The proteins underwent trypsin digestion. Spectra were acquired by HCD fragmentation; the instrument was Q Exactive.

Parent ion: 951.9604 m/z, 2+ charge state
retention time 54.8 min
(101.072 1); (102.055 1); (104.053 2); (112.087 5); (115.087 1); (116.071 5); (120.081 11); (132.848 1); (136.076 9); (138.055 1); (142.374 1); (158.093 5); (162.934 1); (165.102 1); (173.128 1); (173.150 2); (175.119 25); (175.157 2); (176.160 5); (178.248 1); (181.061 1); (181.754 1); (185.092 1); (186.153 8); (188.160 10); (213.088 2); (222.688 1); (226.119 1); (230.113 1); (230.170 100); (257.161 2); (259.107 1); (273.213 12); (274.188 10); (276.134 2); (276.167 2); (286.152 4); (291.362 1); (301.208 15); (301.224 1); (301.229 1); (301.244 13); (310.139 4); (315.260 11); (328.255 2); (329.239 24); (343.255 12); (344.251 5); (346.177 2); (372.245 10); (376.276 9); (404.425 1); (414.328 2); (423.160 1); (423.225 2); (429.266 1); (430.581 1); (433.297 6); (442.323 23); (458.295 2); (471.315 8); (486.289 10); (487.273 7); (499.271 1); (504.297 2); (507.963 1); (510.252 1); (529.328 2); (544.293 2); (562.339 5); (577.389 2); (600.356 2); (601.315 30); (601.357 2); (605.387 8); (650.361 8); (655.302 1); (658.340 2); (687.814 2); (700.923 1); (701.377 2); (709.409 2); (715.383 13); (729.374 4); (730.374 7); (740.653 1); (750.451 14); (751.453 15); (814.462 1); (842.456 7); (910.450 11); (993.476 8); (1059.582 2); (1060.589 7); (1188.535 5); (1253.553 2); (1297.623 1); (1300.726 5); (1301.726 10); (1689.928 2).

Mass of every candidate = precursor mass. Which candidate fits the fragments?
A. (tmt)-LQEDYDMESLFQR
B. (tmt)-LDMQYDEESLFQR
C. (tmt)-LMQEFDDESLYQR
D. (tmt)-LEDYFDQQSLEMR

Option A, (tmt)-LQEDYDMESLFQR. b and y ions matched in the spectrum: 10 for A, 4 for B, 3 for C and 2 for D.

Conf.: confident, 99%
Labelled peaks: {"101.072": "imm. Q", "102.055": "imm. E", "104.053": "imm. M", "112.087": "imm. R-NH3", "120.081": "imm. F", "136.076": "imm. Y", "158.093": "y_1-NH3", "175.119": "y_1", "230.170": "intact tag", "286.152": "y_2-NH3", "315.260": "a_1", "343.255": "b_1", "471.315": "b_2", "600.356": "b_3", "650.361": "y_5", "715.383": "b_4", "910.450": "y_7", "993.476": "b_6", "1188.535": "y_9", "1253.553": "b_8"}